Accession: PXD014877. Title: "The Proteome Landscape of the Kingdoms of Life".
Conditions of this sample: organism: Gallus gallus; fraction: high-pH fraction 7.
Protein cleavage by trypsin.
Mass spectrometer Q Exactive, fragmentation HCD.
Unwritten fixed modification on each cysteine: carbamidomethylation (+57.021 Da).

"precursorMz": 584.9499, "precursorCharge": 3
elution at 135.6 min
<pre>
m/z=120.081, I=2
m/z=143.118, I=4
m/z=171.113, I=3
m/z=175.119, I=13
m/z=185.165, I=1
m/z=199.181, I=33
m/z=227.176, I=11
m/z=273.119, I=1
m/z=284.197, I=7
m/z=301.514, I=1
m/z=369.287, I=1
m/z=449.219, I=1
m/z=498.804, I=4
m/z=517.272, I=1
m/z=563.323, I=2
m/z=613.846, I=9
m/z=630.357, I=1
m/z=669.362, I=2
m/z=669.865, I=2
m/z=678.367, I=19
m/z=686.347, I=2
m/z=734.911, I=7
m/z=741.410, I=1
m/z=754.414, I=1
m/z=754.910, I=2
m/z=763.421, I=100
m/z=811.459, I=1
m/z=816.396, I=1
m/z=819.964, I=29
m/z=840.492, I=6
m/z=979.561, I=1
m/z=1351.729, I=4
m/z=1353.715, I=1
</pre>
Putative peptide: PGSFIAGADIDM(ox)IAACK
Probability correct: 55%
Annotation: 120.081 (Imm-F) | 449.219 (y4) | 816.396 (b9)